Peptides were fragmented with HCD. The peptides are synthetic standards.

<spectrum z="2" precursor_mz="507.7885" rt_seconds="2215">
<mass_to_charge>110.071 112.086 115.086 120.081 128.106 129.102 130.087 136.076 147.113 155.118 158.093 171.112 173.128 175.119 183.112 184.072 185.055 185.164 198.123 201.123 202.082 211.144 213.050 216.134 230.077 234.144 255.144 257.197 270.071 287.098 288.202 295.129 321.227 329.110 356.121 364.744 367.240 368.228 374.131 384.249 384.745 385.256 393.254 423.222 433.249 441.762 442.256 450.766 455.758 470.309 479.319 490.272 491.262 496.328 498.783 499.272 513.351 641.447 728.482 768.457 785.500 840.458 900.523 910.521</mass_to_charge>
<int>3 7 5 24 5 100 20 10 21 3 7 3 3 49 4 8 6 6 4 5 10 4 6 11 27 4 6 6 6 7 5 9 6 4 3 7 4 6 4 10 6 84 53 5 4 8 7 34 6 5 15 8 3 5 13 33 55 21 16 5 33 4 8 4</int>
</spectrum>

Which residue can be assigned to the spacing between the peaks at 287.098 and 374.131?
They sit 87.033 apart, and that matches serine (S) (residue mass 87.032).

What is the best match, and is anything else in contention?
NDGSKKPLR
Confidence: very strong, 99%
Other candidates: none close

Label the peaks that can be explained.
{"385.26": "y_3", "513.35": "y_4", "393.25": "y_7^2", "175.12": "y_1", "450.77": "y_8^2", "785.50": "y_7", "499.27": "precursor-17^2", "230.08": "b_2", "641.45": "y_5", "728.48": "y_6", "498.78": "precursor-18^2", "216.13": "internal SK", "202.08": "a_2", "384.25": "y_7-18^2", "900.52": "y_8", "441.76": "y_8-18^2", "287.10": "b_3", "158.09": "y_1-17", "442.26": "y_8-17^2", "112.09": "imm R-17", "364.74": "y_6^2", "368.23": "y_3-17", "270.07": "b_3-17", "321.23": "y_5^2", "257.20": "internal KK", "384.75": "y_7-17^2", "213.05": "b_2-17", "496.33": "y_4-17", "288.20": "y_2", "198.12": "internal SK-18", "374.13": "b_4", "840.46": "b_8", "211.14": "internal PL", "356.12": "b_4-18"}

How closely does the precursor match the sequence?
We calculate m/z 507.7882, so the error is +0.6 ppm.

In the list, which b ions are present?
b2, b3, b4 and b8.

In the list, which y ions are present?
y1, y2, y3, y4, y5, y6, y7 and y8.